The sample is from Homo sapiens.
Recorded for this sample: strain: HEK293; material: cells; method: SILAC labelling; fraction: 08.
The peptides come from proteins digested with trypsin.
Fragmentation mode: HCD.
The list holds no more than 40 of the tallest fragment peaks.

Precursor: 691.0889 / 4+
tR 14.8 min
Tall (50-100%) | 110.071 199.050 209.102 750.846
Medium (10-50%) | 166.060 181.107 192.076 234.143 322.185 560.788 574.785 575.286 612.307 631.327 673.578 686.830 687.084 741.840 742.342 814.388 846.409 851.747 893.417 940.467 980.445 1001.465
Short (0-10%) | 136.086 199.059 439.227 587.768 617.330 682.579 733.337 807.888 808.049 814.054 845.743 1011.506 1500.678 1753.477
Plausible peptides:
* AHLTSHIHNHLPTQGHSGSHGPSHSK	90%
Mods: none; Formula: C117H177N43O36; Theoretical neutral mass: 2760.3341 Da; Error: -2.8 ppm; Taxon: Homo sapiens; Order not fixed by the main ion series: A1-H2, T4-I7, H8-N9, P12-Q14, G15-H16, G18-H20, G21-H24, S25-K26
Peak labels: 234.143 is y2, 612.307 is y6, 893.417 is y9, 980.445 is y10, 587.768 is y12 2+, 1500.678 is y15, 750.846 is y15 2+, 1001.465 is y19 2+, 814.054 is y23 3+, 851.747 is y24 3+, 209.102 is b2, 322.185 is b3, 1011.506 is b9, 574.785 is b10 2+, 631.327 is b11 2+, 741.840 is y15-H2O 2+, 181.107 is a2, 686.830 is parent-NH3 4+, 439.227 is internal-HLTS, 110.071 is H immonium, 575.286 is b10 2+ 13C, 687.084 is parent-NH3 4+ 13C, 742.342 is y15-H2O 2+ 13C